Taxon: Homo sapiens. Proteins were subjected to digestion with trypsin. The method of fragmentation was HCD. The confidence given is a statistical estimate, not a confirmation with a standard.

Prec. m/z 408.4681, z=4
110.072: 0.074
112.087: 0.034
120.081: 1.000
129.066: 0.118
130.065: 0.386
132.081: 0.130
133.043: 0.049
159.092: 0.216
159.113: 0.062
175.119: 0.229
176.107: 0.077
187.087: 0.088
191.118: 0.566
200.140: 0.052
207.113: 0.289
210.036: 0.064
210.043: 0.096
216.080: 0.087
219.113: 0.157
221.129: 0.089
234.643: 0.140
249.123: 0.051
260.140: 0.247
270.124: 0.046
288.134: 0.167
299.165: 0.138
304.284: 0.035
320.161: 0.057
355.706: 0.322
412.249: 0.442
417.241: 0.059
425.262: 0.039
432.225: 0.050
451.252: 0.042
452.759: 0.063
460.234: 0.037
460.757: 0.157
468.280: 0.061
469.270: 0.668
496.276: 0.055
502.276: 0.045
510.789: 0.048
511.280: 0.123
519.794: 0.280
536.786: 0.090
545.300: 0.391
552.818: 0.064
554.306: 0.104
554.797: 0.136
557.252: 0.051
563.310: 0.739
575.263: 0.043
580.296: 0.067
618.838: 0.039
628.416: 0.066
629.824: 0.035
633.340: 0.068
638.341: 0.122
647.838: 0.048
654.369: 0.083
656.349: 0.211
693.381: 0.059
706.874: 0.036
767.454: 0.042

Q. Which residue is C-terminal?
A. Residue: arginine (R).

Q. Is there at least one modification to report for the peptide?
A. Nope.

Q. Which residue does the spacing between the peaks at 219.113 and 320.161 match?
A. The peaks are 101.048 apart, matching threonine (T) with residue mass 101.048.

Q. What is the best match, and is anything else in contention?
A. AFTWSTNLLEHRR - very strong, 99%

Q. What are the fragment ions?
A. 175.12 y1+ | 468.28 y3+ | 234.64 y3++ | 299.17 y4++ | 355.71 y5++ | 412.25 y6++ | 469.27 y7++ | 519.79 y8++ | 563.31 y9++ | 656.35 y10++ | 706.87 y11++ | 219.11 b2+ | 320.16 b3+ | 451.25 y3-NH3+ | 580.30 y4-NH3+ | 693.38 y5-NH3+ | 460.76 y7-NH3++ | 510.79 y8-H2O++ | 511.28 y8-NH3++ | 554.31 y9-H2O++ | 554.80 y9-NH3++ | 647.84 y10-NH3++ | 575.26 b5-H2O+ | 191.12 a2+ | 221.13 int FT-CO | 249.12 int FT | 260.14 int TW-CO | 270.12 int TW-H2O | 288.13 int TW | 110.07 Imm-H | 112.09 Imm-R-NH3 | 120.08 Imm-F | 159.09 Imm-W

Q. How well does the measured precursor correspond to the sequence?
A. Calculation gives m/z 408.4667, hence an error of +3.5 ppm.